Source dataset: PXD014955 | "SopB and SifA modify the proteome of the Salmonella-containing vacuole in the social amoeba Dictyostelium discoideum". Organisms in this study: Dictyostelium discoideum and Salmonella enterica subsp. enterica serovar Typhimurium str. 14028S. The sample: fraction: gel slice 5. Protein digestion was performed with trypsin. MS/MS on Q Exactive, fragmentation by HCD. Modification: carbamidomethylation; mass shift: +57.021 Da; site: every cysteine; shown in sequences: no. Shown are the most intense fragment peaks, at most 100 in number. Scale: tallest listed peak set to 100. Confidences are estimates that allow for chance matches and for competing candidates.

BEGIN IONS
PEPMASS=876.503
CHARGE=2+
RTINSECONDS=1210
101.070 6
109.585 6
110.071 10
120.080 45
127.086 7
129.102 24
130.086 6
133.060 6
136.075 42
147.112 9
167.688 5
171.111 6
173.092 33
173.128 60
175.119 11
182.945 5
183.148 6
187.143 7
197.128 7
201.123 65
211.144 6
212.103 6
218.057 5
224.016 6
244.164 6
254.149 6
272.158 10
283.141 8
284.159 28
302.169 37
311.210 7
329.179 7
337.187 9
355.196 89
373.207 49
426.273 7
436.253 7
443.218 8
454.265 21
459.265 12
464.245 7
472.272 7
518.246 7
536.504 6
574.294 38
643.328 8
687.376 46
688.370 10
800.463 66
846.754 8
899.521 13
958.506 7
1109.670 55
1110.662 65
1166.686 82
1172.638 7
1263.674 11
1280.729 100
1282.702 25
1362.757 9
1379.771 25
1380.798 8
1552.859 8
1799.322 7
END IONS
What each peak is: none made
Peptide: no peptide assigned